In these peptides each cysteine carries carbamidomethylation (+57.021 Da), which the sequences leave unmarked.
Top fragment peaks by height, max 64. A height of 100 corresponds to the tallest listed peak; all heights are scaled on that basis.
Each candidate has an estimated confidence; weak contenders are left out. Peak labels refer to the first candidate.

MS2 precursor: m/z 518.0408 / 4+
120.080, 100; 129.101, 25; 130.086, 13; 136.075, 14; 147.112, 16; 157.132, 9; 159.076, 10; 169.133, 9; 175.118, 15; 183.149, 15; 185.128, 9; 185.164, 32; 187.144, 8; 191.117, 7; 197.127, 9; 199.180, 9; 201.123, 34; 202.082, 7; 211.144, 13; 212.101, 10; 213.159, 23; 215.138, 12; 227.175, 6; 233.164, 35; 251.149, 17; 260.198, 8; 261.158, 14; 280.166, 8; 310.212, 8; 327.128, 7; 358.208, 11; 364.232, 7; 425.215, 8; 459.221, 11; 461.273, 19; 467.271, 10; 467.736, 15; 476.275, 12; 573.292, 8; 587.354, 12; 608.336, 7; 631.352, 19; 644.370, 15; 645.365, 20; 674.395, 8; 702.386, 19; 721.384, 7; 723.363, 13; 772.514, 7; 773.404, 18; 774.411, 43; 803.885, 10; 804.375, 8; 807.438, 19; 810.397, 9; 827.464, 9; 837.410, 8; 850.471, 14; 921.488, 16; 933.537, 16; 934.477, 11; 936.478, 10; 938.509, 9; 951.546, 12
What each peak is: 120.080 immonium F; 129.101 y1-H2O; 130.086 y1-NH3; 147.112 y1; 185.164 a2; 213.159 b2; 260.198 y2; 327.128 int PND; 459.221 y8-NH3^2; 461.273 y4; 467.271 b9-H2O^2; 467.736 y8^2; 476.275 b9^2; 608.336 y5; 723.363 y6; 807.438 y15^2; 837.410 y7; 933.537 b9-H2O; 934.477 y8; 951.546 b9
Best candidate: LVDKPTPVTLAPNDFSNIK, 90%
Mods: none; Monoisotopic mass: 2068.1205 Da; Error: +6.6 ppm; Bond coverage: 10 of 18; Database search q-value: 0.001; From protein: Coatomer subunit beta (copb-1, Q9TYL9); Taxon: Caenorhabditis elegans

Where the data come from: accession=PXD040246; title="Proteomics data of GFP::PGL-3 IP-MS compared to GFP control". Taxonomy: Caenorhabditis elegans. The digest was prepared with trypsin. Spectra were recorded on Orbitrap Exploris 480 using HCD fragmentation.